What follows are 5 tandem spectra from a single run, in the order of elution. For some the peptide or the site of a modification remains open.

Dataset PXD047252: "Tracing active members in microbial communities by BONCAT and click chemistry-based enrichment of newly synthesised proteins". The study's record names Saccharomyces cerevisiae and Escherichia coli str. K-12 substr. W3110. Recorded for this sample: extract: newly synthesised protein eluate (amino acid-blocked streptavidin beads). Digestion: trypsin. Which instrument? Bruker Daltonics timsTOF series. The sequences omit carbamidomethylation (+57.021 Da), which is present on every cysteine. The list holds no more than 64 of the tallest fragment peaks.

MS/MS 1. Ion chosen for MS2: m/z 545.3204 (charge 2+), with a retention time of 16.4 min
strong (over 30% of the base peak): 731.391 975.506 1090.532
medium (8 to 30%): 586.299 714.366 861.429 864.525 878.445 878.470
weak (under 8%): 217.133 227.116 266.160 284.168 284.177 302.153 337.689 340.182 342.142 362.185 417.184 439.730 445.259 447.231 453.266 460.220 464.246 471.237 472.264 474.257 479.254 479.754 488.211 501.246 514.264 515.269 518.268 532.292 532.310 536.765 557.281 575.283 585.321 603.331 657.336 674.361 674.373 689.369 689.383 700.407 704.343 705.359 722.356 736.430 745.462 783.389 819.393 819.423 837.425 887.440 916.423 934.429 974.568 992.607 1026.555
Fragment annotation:
864.525 y7
284.168 y2
472.264 b8^2
974.568 y8-H2O
992.607 y8
266.160 y2-H2O
Match: PQPELLKHK
Reliability: tentative, 45%
Not ruled out: another sequence or form - tentative, 55%

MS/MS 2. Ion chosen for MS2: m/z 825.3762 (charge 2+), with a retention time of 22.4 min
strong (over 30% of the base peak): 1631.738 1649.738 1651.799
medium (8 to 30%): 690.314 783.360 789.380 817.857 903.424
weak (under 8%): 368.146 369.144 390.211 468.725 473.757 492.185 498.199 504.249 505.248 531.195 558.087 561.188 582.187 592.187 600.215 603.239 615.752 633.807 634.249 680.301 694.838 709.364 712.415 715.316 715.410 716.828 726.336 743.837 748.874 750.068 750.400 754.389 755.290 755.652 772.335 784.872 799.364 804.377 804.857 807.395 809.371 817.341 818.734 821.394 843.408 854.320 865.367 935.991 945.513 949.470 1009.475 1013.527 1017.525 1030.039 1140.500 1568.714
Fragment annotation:
1649.738 prec
690.314 y7
789.380 y8
903.424 y9
504.249 y5
390.211 y4
369.144 b3-NH3
634.249 b5
Match: QEQTM(ox)LNVADNSGAR
Reliability: good, 85%
Not ruled out: another sequence or form - speculative, 15%
Mods: oxidation on M5
Mass error: -5.8 ppm
Backbone bonds with an ion: 6 of 14
Protein's organism: Escherichia coli

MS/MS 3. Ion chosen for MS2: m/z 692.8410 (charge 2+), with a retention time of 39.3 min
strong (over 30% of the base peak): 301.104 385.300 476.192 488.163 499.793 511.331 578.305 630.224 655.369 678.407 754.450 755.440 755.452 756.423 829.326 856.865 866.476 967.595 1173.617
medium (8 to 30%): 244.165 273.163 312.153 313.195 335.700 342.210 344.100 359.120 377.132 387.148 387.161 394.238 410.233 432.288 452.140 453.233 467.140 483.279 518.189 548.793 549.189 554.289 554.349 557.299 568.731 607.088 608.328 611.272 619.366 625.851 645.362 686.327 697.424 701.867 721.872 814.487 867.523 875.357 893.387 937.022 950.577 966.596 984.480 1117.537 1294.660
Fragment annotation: no assignments
Match: unassigned

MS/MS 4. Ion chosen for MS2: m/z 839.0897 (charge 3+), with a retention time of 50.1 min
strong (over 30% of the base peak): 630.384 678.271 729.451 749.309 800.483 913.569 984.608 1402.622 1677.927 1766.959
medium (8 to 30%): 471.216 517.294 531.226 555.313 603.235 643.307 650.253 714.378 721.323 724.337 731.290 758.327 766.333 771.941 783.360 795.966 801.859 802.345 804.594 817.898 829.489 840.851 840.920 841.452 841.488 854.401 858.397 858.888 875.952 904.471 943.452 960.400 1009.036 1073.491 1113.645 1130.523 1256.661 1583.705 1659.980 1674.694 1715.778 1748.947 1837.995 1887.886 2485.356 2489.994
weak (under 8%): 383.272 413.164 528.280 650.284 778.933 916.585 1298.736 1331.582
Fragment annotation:
800.483 y8
749.309 b8
913.569 y9
984.608 y10
729.451 y7
1402.622 b15
678.271 b7
1766.959 y18
630.384 y6
1073.491 b11
517.294 y5
960.400 b10
731.290 b8-H2O
1748.947 y18-H2O
1113.645 y11
1715.778 b18
1837.995 y19
1130.523 b12
1298.736 y13
1331.582 b14
Match: VGDEGGYAPNLGSNAEALAVIAEAVK
Reliability: firm, 99%
Not ruled out: none
Mods: none
Mass error: -5.1 ppm
Backbone bonds with an ion: 14 of 25
Protein's organism: Escherichia coli

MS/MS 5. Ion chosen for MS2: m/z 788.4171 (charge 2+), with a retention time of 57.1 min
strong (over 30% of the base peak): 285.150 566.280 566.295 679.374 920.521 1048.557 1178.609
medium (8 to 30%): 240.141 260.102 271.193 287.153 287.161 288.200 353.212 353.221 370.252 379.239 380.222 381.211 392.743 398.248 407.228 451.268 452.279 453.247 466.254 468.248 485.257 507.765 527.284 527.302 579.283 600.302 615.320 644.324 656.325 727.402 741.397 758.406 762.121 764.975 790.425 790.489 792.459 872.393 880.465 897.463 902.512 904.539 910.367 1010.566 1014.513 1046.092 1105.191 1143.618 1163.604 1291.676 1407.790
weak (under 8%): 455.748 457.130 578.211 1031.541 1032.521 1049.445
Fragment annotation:
1178.609 y9
679.374 y5
920.521 y7
566.295 y4
527.284 b4
792.459 y6
902.512 y7-H2O
288.200 y2
897.463 b7
398.248 b3
1291.676 y10
380.222 b3-H2O
381.211 b3-NH3
451.268 y3
370.252 a3
656.325 b5
1010.566 b8
1031.541 y8-H2O
1032.521 y8-NH3
Match: (carb)-QLIEEQLIDYIR
Reliability: good, 90%
Not ruled out: none
Mods: carbamylation on the N-terminus
Mass error: -6.8 ppm
Backbone bonds with an ion: 9 of 11
Protein's organism: Escherichia coli